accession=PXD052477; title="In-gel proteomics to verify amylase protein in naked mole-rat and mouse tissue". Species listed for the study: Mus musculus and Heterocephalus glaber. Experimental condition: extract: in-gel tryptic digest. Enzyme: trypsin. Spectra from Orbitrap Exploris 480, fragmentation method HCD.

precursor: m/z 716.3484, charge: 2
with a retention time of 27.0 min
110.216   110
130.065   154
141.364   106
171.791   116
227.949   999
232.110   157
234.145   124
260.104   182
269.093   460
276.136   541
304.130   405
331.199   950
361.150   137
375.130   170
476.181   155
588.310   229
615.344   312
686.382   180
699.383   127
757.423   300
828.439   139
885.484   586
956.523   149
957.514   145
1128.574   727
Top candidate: TW(ox)GDAGAAAGGGIPSK - more likely than not, 75%
Neutral mass: 1430.682 Da
Interpreted peaks: int(W(ox)G-CO) 232.11 | y2+ 234.15 | int(W(ox)G) 260.10 | a2+ 276.14 | b2+ 304.13 | y3+ 331.20 | b3+ 361.15 | int(W(ox)GD) 375.13 | b4+ 476.18 | y7+ 615.34 | y8+ 686.38 | y9+ 757.42 | y11+ 885.48 | y12+ 956.52 | y14+ 1128.57